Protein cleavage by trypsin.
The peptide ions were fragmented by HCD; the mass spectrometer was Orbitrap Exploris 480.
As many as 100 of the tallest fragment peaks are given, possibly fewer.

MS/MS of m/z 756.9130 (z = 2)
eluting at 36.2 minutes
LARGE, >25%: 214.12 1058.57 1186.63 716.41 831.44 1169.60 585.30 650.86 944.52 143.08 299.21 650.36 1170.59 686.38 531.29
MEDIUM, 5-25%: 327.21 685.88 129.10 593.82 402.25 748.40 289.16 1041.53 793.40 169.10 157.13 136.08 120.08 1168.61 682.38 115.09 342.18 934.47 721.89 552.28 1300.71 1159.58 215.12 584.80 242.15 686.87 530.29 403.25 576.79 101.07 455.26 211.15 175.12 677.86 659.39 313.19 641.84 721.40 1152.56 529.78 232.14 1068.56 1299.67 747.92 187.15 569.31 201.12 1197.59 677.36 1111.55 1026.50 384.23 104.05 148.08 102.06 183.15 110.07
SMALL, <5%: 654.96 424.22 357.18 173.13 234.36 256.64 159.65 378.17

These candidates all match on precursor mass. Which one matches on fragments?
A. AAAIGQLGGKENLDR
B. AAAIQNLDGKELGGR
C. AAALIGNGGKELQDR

AAAIQNLDGKELGGR, listed as B. Matched ions (b and y): 12 for A, 21 for B and 10 for C.

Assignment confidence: high
Peak assignments: 101.07 (immonium Q), 102.06 (immonium E), 115.09 (a2), 143.08 (b2), 175.12 (y1), 214.12 (b3), 232.14 (y2), 242.15 (internal-IQ), 289.16 (y3), 299.21 (a4), 313.19 (internal-AIQ), 327.21 (b4), 384.23 (internal-AAIQ), 402.25 (y4), 455.26 (b5), 529.78 (y10^2), 530.29 (y10^2 13C), 531.29 (y5), 552.28 (b6-NH3), 569.31 (b6), 584.80 (y11-H2O^2), 585.30 (y11-NH3^2), 593.82 (y11^2), 641.84 (y12-NH3^2), 650.36 (y12^2), 650.86 (y12^2 13C), 659.39 (y6), 677.36 (y13-NH3^2), 677.86 (y13-NH3^2 13C), 685.88 (y13^2), 686.38 (y13^2 13C), 716.41 (y7), 721.40 (y14^2), 747.92 (parent-H2O^2), 748.40 (parent-NH3^2), 831.44 (y8), 944.52 (y9), 1041.53 (y10-NH3), 1058.57 (y10), 1168.61 (y11-H2O), 1169.60 (y11-NH3), 1186.63 (y11)